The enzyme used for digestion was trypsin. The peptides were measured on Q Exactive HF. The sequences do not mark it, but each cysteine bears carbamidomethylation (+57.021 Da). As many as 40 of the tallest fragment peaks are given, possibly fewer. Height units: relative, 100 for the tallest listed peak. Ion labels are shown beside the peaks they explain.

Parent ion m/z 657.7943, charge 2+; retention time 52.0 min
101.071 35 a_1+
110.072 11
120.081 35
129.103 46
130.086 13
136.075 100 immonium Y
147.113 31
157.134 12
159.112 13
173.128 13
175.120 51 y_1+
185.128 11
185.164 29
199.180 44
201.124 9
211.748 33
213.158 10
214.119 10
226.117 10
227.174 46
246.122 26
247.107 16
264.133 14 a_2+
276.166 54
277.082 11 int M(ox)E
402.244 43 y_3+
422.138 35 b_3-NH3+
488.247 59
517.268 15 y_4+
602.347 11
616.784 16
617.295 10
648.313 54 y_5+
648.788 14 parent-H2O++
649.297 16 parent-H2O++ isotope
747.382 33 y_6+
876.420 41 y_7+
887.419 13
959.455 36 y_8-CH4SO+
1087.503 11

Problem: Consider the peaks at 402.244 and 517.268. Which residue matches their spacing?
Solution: The distance between the peaks is 115.024, which fits the residue mass of aspartate (D), 115.027.

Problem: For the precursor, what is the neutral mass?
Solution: Multiplying (m/z − 1.00728) by 2 gives a neutral mass of 1313.574 Da.

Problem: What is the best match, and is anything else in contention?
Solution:
- QYM(ox)EVMDQVR | 99%

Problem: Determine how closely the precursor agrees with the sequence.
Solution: The theoretical value, m/z 657.7945, yields a relative error of -0.3 ppm.